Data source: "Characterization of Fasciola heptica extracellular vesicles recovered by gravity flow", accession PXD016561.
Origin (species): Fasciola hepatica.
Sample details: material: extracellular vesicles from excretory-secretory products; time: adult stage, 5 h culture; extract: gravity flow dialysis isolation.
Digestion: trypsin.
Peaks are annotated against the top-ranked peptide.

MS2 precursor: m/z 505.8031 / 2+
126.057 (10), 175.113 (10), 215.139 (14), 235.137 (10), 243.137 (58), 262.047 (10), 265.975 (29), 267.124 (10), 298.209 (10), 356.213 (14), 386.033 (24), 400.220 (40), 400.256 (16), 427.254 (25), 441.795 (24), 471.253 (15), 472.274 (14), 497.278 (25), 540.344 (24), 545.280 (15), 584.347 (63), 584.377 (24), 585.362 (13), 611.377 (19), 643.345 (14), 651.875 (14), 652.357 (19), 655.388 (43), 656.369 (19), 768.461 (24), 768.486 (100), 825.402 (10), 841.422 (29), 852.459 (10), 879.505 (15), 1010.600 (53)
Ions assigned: 584.347: y6 | 655.388: y7 | 768.461: y8 | 243.137: b2 | 356.213: b3 | 427.254: b4 | 540.344: b5 | 611.377: b6 | 879.505: y9-H2O | 215.139: a2 | 1010.600: p
Putative peptide: LEIAIAPGAR, 99%
Calculated monoisotopic mass: 1009.5920 Da | Precursor mass error: -0.4 ppm | Explained intensity: 41% | Backbone bonds with an ion: 5 of 9 | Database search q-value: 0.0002 | Organism: Fasciola hepatica | Observed mass: 1009.592 Da | Residues the ladder does not order: L1-E2, P7-R10